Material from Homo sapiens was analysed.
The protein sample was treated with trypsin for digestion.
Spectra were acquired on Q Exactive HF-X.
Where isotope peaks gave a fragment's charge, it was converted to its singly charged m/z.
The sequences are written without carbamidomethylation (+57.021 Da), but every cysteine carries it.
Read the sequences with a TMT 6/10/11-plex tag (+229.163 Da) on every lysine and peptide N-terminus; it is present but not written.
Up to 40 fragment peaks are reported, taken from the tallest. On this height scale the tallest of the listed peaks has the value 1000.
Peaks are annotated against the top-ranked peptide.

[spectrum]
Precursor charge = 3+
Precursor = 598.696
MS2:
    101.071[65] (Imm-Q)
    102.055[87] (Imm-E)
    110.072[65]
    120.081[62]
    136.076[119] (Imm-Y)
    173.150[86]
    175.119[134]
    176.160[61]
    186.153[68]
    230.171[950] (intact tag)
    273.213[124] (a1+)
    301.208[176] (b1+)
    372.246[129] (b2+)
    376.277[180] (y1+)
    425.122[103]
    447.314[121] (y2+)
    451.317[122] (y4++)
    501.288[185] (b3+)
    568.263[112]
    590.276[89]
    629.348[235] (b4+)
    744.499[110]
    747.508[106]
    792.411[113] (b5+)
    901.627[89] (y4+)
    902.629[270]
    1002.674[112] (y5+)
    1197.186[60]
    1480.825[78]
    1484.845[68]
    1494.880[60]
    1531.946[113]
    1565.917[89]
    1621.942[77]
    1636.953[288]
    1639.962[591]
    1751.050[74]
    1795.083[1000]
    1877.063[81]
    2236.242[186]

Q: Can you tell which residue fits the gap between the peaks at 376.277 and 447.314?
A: The observed gap, 71.037, agrees with the residue mass of alanine (A), 71.037.

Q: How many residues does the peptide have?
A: Residue count: 10.

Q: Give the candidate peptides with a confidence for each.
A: AAEQYTPKAK
Confidence: 99%
Lower-ranked matches: -

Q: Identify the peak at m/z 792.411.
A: The peak at m/z 792.411 comes from b5+, that is, the first 5 residues (AAEQY), charge 1+.